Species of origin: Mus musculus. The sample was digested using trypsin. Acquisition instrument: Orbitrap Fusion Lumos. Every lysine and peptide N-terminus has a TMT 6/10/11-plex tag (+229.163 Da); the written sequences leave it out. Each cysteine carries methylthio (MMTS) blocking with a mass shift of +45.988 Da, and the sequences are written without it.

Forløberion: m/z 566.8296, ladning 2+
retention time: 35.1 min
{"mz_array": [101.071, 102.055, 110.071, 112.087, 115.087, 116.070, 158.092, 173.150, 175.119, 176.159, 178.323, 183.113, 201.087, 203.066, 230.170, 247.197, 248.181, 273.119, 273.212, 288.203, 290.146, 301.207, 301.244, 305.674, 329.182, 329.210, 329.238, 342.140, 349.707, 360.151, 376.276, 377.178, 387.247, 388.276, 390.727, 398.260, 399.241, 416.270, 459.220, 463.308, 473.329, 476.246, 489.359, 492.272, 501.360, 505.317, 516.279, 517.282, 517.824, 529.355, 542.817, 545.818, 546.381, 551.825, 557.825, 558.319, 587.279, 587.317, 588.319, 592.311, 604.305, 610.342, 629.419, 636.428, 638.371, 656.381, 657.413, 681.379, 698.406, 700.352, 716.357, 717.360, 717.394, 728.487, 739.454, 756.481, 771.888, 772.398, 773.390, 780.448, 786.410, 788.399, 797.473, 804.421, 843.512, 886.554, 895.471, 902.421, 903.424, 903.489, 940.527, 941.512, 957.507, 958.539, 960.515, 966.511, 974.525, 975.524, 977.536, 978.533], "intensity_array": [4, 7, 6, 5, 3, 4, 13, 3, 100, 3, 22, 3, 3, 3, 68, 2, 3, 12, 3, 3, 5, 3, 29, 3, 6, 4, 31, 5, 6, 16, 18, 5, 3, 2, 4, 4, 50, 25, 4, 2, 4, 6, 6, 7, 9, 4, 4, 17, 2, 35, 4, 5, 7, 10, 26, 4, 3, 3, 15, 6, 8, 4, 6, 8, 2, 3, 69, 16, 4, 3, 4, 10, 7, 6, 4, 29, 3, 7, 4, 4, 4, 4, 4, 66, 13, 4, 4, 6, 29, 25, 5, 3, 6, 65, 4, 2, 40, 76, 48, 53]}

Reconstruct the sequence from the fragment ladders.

Converting the precursor at m/z 566.8296 (2+) to neutral mass gives 1131.645 Da.

For the y series, read from the C-terminus and start from water plus a proton (19.018):
y1 175.119: +156.101 = R
y2 290.146: +115.027 = D
y3 377.178: +87.032 = S
y4 476.246: +99.068 = V
y5 604.305: +128.059 = Q
y6 717.394: +113.089 = L/I
y7 804.421: +87.027 = S
From the last y ion up to MH+: 328.23 = V with the terminal +229.16

b ladder, starting at 1.007 for a proton, read from the N-terminus:
b1 329.238: +328.231 = V with the terminal +229.16
b2 416.270: +87.032 = S
b3 529.355: +113.085 = L/I
b4 657.413: +128.058 = Q
b5 756.481: +99.068 = V
b6 843.512: +87.031 = S
b7 958.539: +115.027 = D
The whole peptide (MH+ - H2O) lies 156.10 above the last b ion, matching R

The spectrum is assigned to VSIQVSDR, calculated mass 1131.645 Da. Caveat: nothing in these steps tells L from I.

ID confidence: high
Explained peaks:
- imm Q, 101.071
- imm R-NH3, 112.087
- y1-NH3, 158.092
- y1, 175.119
- SD internal, 203.066
- cleaved tag, 230.170
- y2-NH3, 273.119
- y2, 290.146
- a1, 301.244
- SIQ internal, 329.182
- b1, 329.238
- y3-NH3, 360.151
- y3, 377.178
- a2, 388.276
- b2-H2O, 398.260
- b2, 416.270
- y4-NH3, 459.220
- y4, 476.246
- a3, 501.360
- b3, 529.355
- prec-H2O++, 557.825
- prec-NH3++, 558.319
- y5-NH3, 587.279
- y5, 604.305
- a4, 629.419
- b4, 657.413
- y6, 717.394
- a5, 728.487
- b5-NH3, 739.454
- b5, 756.481
- y7-H2O, 786.410
- y7, 804.421
- b6, 843.512
- b7-H2O, 940.527
- b7-NH3, 941.512
- b7, 958.539